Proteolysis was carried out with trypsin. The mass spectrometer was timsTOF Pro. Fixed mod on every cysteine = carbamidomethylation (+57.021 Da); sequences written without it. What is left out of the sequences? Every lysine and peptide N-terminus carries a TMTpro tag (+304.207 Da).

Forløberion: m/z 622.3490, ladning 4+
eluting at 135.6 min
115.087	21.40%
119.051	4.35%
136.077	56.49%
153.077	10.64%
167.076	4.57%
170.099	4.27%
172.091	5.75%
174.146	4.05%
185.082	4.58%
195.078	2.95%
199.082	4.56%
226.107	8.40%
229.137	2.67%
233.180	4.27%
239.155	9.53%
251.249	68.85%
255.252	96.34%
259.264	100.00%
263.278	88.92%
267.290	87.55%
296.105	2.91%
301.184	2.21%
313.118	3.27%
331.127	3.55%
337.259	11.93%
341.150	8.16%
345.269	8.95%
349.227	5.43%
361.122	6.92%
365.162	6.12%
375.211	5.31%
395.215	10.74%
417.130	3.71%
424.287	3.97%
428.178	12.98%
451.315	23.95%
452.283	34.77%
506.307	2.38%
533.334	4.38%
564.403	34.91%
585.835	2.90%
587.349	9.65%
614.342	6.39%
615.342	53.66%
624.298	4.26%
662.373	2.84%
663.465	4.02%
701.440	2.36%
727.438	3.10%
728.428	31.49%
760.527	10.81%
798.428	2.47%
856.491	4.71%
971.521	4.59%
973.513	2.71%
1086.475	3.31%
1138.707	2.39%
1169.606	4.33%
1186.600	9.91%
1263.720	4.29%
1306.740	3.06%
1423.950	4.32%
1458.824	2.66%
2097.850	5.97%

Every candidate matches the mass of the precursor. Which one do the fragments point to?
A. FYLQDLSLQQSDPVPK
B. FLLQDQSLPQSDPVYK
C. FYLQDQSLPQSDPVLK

Select C (FYLQDQSLPQSDPVLK). Matched b and y fragment ions: 6 for A, 2 for B and 10 for C.

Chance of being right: 0.99
Matched peaks: 136.077 (Imm-Y), 615.342 (b2), 564.403 (y2), 452.283 (b1), 728.428 (b3), 451.315 (y1), 428.178 (internal PQSD), 760.527 (y4), 1186.600 (b7), 587.349 (a2), 856.491 (b4), 971.521 (b5), 624.298 (internal PQSDPV), 663.465 (y3), 424.287 (a1), 585.835 (y8-NH3^2)